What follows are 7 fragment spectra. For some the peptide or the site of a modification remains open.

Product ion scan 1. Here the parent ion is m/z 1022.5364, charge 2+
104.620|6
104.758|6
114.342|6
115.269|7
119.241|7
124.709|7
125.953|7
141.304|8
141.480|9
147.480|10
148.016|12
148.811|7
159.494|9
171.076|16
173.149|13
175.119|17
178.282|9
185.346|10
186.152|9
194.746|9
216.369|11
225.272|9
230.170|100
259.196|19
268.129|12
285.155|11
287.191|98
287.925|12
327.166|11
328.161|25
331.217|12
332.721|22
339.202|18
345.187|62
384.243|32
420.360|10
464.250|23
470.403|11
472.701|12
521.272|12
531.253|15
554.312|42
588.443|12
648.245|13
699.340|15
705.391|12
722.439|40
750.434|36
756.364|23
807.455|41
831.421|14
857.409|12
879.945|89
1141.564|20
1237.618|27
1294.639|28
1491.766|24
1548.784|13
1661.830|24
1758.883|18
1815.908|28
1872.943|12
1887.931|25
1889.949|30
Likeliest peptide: [TMT6plex]-GPP[Oxidation]GPVGPP[Oxidation]GLTGPAGEP[Oxidation]GR (0.70) or another sequence or form (0.30)
Peak identities:
104.620|6 <unknown>
104.758|6 <unknown>
114.342|6 <unknown>
115.269|7 <unknown>
119.241|7 <unknown>
124.709|7 <unknown>
125.953|7 <unknown>
141.304|8 <unknown>
141.480|9 <unknown>
147.480|10 <unknown>
148.016|12 <unknown>
148.811|7 <unknown>
159.494|9 <unknown>
171.076|16 <unknown>
173.149|13 <unknown>
175.119|17 <y1>
178.282|9 <unknown>
185.346|10 <unknown>
186.152|9 <unknown>
194.746|9 <unknown>
216.369|11 <unknown>
225.272|9 <unknown>
230.170|100 <tag ion>
259.196|19 <a1>
268.129|12 <int. PP[Oxidation]G>
285.155|11 <unknown>
287.191|98 <b1>
287.925|12 <unknown>
327.166|11 <int. TGPA>
328.161|25 <y3-NH3>
331.217|12 <unknown>
332.721|22 <unknown>
339.202|18 <unknown>
345.187|62 <y3>
384.243|32 <b2>
420.360|10 <unknown>
464.250|23 <int. PP[Oxidation]GPV>
470.403|11 <unknown>
472.701|12 <unknown>
521.272|12 <int. PP[Oxidation]GPVG>
531.253|15 <y5>
554.312|42 <b4>
588.443|12 <unknown>
648.245|13 <unknown>
699.340|15 <y7>
705.391|12 <unknown>
722.439|40 <a6>
750.434|36 <b6>
756.364|23 <y8>
807.455|41 <b7>
831.421|14 <unknown>
857.409|12 <y9>
879.945|89 <unknown>
1141.564|20 <unknown>
1237.618|27 <y13>
1294.639|28 <y14>
1491.766|24 <unknown>
1548.784|13 <unknown>
1661.830|24 <unknown>
1758.883|18 <unknown>
1815.908|28 <unknown>
1872.943|12 <unknown>
1887.931|25 <unknown>
1889.949|30 <unknown>

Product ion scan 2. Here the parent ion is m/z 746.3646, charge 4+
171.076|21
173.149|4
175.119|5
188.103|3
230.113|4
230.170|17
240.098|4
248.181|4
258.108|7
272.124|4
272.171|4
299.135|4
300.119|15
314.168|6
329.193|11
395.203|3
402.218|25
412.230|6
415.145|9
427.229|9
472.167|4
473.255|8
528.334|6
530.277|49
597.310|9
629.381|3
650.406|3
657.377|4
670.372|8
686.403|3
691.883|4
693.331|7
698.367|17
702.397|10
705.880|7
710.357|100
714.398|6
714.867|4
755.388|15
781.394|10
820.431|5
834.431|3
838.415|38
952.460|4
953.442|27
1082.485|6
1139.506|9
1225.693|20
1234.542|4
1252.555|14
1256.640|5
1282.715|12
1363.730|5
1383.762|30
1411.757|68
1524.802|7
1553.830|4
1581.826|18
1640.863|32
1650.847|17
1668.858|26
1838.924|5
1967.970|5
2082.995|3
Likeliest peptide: [TMT6plex]-GDAGFYTC[Carbamidomethyl]K[TMT6plex]AVNEYGARQC[Carbamidomethyl]EAR as its M+1 isotope (0.25) or another sequence or form (0.75)
Peak identities:
171.076|21 <unknown>
173.149|4 <unknown>
175.119|5 <y1>
188.103|3 <y3(2+)>
230.113|4 <unknown>
230.170|17 <tag ion>
240.098|4 <unknown>
248.181|4 <unknown>
258.108|7 <unknown>
272.124|4 <unknown>
272.171|4 <unknown>
299.135|4 <unknown>
300.119|15 <unknown>
314.168|6 <unknown>
329.193|11 <unknown>
395.203|3 <unknown>
402.218|25 <b2>
412.230|6 <unknown>
415.145|9 <unknown>
427.229|9 <unknown>
472.167|4 <unknown>
473.255|8 <b3>
528.334|6 <unknown>
530.277|49 <b4>
597.310|9 <unknown>
629.381|3 <unknown>
650.406|3 <unknown>
657.377|4 <unknown>
670.372|8 <unknown>
686.403|3 <unknown>
691.883|4 <unknown>
693.331|7 <unknown>
698.367|17 <unknown>
702.397|10 <unknown>
705.880|7 <unknown>
710.357|100 <unknown>
714.398|6 <unknown>
714.867|4 <unknown>
755.388|15 <unknown>
781.394|10 <unknown>
820.431|5 <unknown>
834.431|3 <unknown>
838.415|38 <unknown>
952.460|4 <unknown>
953.442|27 <unknown>
1082.485|6 <unknown>
1139.506|9 <unknown>
1225.693|20 <unknown>
1234.542|4 <unknown>
1252.555|14 <unknown>
1256.640|5 <unknown>
1282.715|12 <unknown>
1363.730|5 <unknown>
1383.762|30 <unknown>
1411.757|68 <unknown>
1524.802|7 <unknown>
1553.830|4 <unknown>
1581.826|18 <unknown>
1640.863|32 <unknown>
1650.847|17 <unknown>
1668.858|26 <unknown>
1838.924|5 <unknown>
1967.970|5 <unknown>
2082.995|3 <unknown>

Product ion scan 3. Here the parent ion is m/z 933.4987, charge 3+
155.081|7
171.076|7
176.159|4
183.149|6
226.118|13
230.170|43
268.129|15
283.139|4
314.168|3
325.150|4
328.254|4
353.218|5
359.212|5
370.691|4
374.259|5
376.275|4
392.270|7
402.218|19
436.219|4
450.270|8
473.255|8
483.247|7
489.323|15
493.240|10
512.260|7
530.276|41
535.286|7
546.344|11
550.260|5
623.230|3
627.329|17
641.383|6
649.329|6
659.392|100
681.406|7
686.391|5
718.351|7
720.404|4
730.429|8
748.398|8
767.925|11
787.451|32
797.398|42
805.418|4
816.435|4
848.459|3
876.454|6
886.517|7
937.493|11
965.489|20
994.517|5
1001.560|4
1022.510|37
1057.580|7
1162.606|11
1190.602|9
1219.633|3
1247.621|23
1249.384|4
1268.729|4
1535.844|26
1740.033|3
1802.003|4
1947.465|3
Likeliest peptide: unidentified

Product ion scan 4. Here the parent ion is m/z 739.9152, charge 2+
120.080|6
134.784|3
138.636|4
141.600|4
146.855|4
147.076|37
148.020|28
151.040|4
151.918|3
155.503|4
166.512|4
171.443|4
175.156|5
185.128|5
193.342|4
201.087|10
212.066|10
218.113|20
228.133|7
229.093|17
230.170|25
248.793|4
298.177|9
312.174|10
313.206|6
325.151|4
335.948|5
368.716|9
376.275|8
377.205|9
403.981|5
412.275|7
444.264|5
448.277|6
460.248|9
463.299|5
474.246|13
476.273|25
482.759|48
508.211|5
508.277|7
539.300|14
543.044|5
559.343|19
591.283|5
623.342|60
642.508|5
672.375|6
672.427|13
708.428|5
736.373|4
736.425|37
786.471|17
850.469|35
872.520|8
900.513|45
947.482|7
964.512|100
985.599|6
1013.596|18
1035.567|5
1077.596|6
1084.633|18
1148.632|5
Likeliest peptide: [TMT6plex]-M[Oxidation]VFINNIALAQ (0.99)
Precursor error: -0.5 ppm
Peak identities:
120.080|6 <F immonium>
134.784|3 <unknown>
138.636|4 <unknown>
141.600|4 <unknown>
146.855|4 <unknown>
147.076|37 <y1>
148.020|28 <unknown>
151.040|4 <unknown>
151.918|3 <unknown>
155.503|4 <unknown>
166.512|4 <unknown>
171.443|4 <unknown>
175.156|5 <unknown>
185.128|5 <int. IA>
193.342|4 <unknown>
201.087|10 <y2-NH3>
212.066|10 <unknown>
218.113|20 <y2>
228.133|7 <int. IN>
229.093|17 <int. NN>
230.170|25 <tag ion>
248.793|4 <unknown>
298.177|9 <unknown>
312.174|10 <unknown>
313.206|6 <unknown>
325.151|4 <unknown>
335.948|5 <unknown>
368.716|9 <unknown>
376.275|8 <unknown>
377.205|9 <b1>
403.981|5 <unknown>
412.275|7 <b2-CH4SO>
444.264|5 <unknown>
448.277|6 <a2>
460.248|9 <unknown>
463.299|5 <unknown>
474.246|13 <unknown>
476.273|25 <b2>
482.759|48 <unknown>
508.211|5 <unknown>
508.277|7 <unknown>
539.300|14 <unknown>
543.044|5 <unknown>
559.343|19 <b3-CH4SO>
591.283|5 <unknown>
623.342|60 <b3>
642.508|5 <unknown>
672.375|6 <unknown>
672.427|13 <b4-CH4SO>
708.428|5 <a4>
736.373|4 <unknown>
736.425|37 <b4>
786.471|17 <b5-CH4SO>
850.469|35 <b5>
872.520|8 <unknown>
900.513|45 <b6-CH4SO>
947.482|7 <b6-NH3>
964.512|100 <b6>
985.599|6 <unknown>
1013.596|18 <b7-CH4SO>
1035.567|5 <unknown>
1077.596|6 <b7>
1084.633|18 <b8-CH4SO>
1148.632|5 <b8>

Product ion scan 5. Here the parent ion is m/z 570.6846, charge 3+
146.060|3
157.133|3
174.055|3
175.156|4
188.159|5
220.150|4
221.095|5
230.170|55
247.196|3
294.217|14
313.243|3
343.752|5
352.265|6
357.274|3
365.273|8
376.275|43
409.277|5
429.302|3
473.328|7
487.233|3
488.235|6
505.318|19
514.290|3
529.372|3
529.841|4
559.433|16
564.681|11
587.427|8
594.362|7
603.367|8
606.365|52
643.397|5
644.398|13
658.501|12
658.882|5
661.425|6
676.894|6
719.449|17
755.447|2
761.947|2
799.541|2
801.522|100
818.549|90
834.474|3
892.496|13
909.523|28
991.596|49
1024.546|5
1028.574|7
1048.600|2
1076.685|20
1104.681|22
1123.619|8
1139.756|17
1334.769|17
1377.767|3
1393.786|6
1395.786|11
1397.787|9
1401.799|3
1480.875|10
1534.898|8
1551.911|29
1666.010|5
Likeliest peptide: [TMT6plex]-K[TMT6plex]VDW[Trp->Kynurenin]LTEK[TMT6plex] (0.90)
Precursor error: -0.7 ppm
Peak identities:
146.060|3 <unknown>
157.133|3 <unknown>
174.055|3 <unknown>
175.156|4 <unknown>
188.159|5 <unknown>
220.150|4 <unknown>
221.095|5 <unknown>
230.170|55 <tag ion>
247.196|3 <unknown>
294.217|14 <b1(2+)>
313.243|3 <unknown>
343.752|5 <b2(2+)>
352.265|6 <unknown>
357.274|3 <unknown>
365.273|8 <unknown>
376.275|43 <y1>
409.277|5 <unknown>
429.302|3 <unknown>
473.328|7 <unknown>
487.233|3 <unknown>
488.235|6 <unknown>
505.318|19 <y2>
514.290|3 <unknown>
529.372|3 <unknown>
529.841|4 <unknown>
559.433|16 <a1>
564.681|11 <p-H2O(3+)>
587.427|8 <b1>
594.362|7 <b6-H2O(2+)>
603.367|8 <b6(2+)>
606.365|52 <y3>
643.397|5 <unknown>
644.398|13 <unknown>
658.501|12 <a2>
658.882|5 <b7-H2O(2+)>
661.425|6 <unknown>
676.894|6 <unknown>
719.449|17 <y4>
755.447|2 <unknown>
761.947|2 <unknown>
799.541|2 <unknown>
801.522|100 <b3>
818.549|90 <unknown>
834.474|3 <unknown>
892.496|13 <y5-NH3>
909.523|28 <y5>
991.596|49 <b4>
1024.546|5 <y6>
1028.574|7 <unknown>
1048.600|2 <unknown>
1076.685|20 <a5>
1104.681|22 <b5>
1123.619|8 <y7>
1139.756|17 <unknown>
1334.769|17 <b7>
1377.767|3 <unknown>
1393.786|6 <unknown>
1395.786|11 <unknown>
1397.787|9 <unknown>
1401.799|3 <unknown>
1480.875|10 <unknown>
1534.898|8 <unknown>
1551.911|29 <unknown>
1666.010|5 <unknown>

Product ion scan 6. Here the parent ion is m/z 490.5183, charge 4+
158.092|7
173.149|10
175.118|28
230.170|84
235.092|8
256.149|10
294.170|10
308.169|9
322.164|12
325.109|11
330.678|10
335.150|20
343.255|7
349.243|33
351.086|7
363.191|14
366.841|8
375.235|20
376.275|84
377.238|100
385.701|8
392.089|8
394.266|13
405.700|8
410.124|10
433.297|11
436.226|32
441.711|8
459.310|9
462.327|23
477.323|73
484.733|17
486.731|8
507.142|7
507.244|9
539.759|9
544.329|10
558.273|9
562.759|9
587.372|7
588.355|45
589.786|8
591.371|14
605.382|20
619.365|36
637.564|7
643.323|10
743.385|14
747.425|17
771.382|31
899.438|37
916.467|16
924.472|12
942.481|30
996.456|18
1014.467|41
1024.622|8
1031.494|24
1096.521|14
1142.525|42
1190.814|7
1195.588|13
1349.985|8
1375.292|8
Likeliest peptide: [TMT6plex]-FLEQQNQVLETK[TMT6plex] + an aluminium ion in place of three protons (+23.958 Da) (site open) (0.90)
Peak identities:
158.092|7 <unknown>
173.149|10 <unknown>
175.118|28 <unknown>
230.170|84 <tag ion>
235.092|8 <unknown>
256.149|10 <unknown>
294.170|10 <unknown>
308.169|9 <unknown>
322.164|12 <unknown>
325.109|11 <unknown>
330.678|10 <unknown>
335.150|20 <unknown>
343.255|7 <unknown>
349.243|33 <a1>
351.086|7 <unknown>
363.191|14 <unknown>
366.841|8 <unknown>
375.235|20 <unknown>
376.275|84 <y1>
377.238|100 <b1>
385.701|8 <unknown>
392.089|8 <unknown>
394.266|13 <unknown>
405.700|8 <unknown>
410.124|10 <int. E[Cation:Al]QQ>
433.297|11 <unknown>
436.226|32 <unknown>
441.711|8 <unknown>
459.310|9 <y2-H2O>
462.327|23 <a2>
477.323|73 <y2>
484.733|17 <unknown>
486.731|8 <unknown>
507.142|7 <unknown>
507.244|9 <unknown>
539.759|9 <unknown>
544.329|10 <unknown>
558.273|9 <unknown>
562.759|9 <unknown>
587.372|7 <unknown>
588.355|45 <y3-H2O>
589.786|8 <unknown>
591.371|14 <unknown>
605.382|20 <unknown>
619.365|36 <unknown>
637.564|7 <unknown>
643.323|10 <b3>
743.385|14 <a4>
747.425|17 <unknown>
771.382|31 <b4>
899.438|37 <b5>
916.467|16 <unknown>
924.472|12 <unknown>
942.481|30 <unknown>
996.456|18 <b6-NH3>
1014.467|41 <unknown>
1024.622|8 <unknown>
1031.494|24 <unknown>
1096.521|14 <unknown>
1142.525|42 <unknown>
1190.814|7 <unknown>
1195.588|13 <unknown>
1349.985|8 <unknown>
1375.292|8 <unknown>

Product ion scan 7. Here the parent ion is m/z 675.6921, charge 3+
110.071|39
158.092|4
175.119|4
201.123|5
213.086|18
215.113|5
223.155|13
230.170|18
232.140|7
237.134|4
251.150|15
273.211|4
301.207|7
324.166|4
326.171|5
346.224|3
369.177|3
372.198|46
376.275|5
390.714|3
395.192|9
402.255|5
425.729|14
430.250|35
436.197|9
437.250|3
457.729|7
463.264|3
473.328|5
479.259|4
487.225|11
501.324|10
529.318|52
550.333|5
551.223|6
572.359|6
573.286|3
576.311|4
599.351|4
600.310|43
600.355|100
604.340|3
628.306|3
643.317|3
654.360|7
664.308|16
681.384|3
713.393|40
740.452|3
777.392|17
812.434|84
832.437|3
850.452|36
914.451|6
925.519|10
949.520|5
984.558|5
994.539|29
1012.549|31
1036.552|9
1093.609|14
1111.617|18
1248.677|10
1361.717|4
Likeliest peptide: unknown

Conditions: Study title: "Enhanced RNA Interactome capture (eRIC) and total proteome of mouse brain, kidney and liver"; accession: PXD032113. The biological source of the sample is Mus musculus. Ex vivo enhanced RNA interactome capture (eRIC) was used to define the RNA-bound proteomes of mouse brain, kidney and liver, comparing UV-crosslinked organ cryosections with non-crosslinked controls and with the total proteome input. Organ cryosections UV-crosslinked (254 nm) or not, lysed, poly(A) RNPs captured on LNA2.T beads and RNase-eluted; SP3 digestion, TMT10plex labelling, high-pH fractionation; nano-LC C18 on Orbitrap Fusion Lumos, positive DDA. The protein sample was treated with trypsin for digestion. Acquisition instrument: Orbitrap Fusion Lumos.